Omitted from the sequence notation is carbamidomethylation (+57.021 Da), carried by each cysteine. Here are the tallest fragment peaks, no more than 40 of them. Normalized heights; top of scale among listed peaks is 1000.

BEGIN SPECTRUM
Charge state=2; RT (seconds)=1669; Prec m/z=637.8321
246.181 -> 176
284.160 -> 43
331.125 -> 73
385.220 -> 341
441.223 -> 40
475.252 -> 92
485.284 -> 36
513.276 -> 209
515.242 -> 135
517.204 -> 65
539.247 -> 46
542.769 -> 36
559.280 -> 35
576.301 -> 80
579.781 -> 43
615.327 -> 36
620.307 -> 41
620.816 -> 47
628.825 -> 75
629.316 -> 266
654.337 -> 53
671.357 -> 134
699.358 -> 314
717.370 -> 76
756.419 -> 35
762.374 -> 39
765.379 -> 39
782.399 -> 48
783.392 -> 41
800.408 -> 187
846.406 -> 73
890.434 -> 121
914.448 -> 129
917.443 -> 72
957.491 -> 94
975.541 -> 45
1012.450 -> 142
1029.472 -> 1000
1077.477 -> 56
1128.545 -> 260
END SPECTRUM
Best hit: RLDQWTNDVK (99%)
Mods: none | Precursor mass error: +6.4 ppm | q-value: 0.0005 | Precursor neutral mass: 1273.650 Da
Fragment matches:
246.181  y2
475.252  y4
576.301  y5
762.374  y6
890.434  y7
385.220  b3
513.276  b4
699.358  b5
800.408  b6
914.448  b7
1029.472  b8
515.242  b8^2
1128.545  b9
559.280  y5-NH3
782.399  b6-H2O
1012.450  b8-NH3
485.284  a4
628.825  prec-H2O^2
629.316  prec-NH3^2
331.125  internal TND
517.204  internal WTND

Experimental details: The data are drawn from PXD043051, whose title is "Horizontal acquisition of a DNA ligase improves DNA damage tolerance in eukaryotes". This sample is of Adineta vaga origin. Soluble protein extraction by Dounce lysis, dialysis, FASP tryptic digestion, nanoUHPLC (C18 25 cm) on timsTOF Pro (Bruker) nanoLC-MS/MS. Experimental condition: material: whole animal soluble protein extract. The digestion used trypsin. Spectra from timsTOF Pro.